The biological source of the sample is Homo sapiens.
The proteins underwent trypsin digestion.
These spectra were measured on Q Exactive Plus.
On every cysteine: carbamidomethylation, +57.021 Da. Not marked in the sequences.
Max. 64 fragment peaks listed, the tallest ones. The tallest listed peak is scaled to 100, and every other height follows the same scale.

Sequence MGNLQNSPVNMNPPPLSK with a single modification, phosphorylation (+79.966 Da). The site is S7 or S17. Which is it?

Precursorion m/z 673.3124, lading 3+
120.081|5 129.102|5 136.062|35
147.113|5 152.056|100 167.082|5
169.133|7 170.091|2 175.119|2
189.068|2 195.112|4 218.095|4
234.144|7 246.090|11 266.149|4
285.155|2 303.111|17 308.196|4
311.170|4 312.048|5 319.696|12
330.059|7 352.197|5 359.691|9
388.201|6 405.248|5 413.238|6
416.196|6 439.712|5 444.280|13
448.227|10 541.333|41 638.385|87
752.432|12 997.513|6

A modification at S7 accounts for y4 at 444.280, y5 at 541.333 and y6 at 638.385, whereas one at S17 does not. The peptide is MGNLQNS(+79.97)PVNMNPPPLSK, with the modification on S7.

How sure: 99%
Assignments:
y1-H2O	129.102
y1	147.113
b2	189.068
internal PP	195.112
internal NM-CO	218.095
y2	234.144
internal NM	246.090
internal GNL	285.155
b3	303.111
internal PPL	308.196
internal PVN	311.170
y6(2+)	319.696
a4	388.201
internal PPPL	405.248
b4	416.196
y4	444.280
y5	541.333
y6	638.385
y7	752.432
y9	997.513